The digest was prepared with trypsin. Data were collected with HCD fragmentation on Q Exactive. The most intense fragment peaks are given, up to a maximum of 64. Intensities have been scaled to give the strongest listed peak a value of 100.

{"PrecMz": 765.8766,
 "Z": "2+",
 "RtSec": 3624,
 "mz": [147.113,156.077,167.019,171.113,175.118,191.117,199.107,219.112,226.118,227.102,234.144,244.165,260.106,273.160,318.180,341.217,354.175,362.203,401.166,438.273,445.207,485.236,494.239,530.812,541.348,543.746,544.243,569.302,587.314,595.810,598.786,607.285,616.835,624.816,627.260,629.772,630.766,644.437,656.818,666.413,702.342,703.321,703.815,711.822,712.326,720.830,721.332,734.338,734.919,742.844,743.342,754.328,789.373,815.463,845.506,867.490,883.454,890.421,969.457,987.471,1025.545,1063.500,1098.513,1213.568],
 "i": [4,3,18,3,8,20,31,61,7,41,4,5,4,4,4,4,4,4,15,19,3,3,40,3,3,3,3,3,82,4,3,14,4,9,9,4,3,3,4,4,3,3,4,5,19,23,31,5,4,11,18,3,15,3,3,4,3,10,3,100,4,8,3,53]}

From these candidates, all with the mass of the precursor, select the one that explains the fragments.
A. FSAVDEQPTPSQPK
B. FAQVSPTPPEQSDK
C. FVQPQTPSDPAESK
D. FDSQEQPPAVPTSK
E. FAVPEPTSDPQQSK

E

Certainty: 0.99
Marked peaks: 987.47 y9, 587.31 y5, 219.11 b2, 1213.57 y11, 227.10 int PE, 494.24 y9++, 199.11 int PT, 191.12 a2, 789.37 y7, 401.17 int PTSD, 607.29 y11++, 890.42 y8, 627.26 int PEPTSD, 226.12 int PQ, 656.82 y12++, 234.14 y2, 318.18 b3, 354.18 int PQQ, 362.20 y3, 147.11 y1, 485.24 y9-H2O++, 969.46 y9-H2O, 702.34 y6, 1098.51 y10-H2O, 569.30 y5-H2O, 171.11 int AV